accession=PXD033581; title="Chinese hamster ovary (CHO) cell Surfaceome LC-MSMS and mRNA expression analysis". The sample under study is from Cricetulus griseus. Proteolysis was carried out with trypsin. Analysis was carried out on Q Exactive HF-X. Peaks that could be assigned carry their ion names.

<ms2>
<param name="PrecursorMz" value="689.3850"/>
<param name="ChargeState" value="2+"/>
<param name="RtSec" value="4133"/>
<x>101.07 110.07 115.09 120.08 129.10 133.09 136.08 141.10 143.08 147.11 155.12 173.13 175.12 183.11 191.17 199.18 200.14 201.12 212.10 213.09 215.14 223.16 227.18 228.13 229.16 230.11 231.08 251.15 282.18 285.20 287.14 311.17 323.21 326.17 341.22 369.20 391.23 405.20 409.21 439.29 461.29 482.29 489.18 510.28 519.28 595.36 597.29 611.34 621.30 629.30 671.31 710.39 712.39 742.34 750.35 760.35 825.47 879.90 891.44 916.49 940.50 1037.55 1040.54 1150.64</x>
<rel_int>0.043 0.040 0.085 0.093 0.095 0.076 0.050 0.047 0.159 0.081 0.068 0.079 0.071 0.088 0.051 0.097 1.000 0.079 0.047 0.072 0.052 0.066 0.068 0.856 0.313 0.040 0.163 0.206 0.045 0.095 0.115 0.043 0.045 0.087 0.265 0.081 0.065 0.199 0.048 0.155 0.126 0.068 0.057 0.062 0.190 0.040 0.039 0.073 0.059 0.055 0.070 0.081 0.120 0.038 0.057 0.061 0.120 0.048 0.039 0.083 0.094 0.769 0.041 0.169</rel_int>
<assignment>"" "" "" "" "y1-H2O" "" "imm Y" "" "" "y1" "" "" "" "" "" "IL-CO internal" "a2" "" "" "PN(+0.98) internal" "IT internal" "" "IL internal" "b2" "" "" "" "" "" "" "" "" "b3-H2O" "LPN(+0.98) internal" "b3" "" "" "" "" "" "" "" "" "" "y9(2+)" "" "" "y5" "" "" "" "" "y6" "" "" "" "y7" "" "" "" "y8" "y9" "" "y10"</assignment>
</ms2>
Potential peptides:
1. NILPN(+0.98)ITTSYLK, probability 99%
Chemical formula: C63H104N14O20 | Precursor error: +0.2 ppm | Bonds covered: 7 of 11 | Measured neutral mass: 1376.755 Da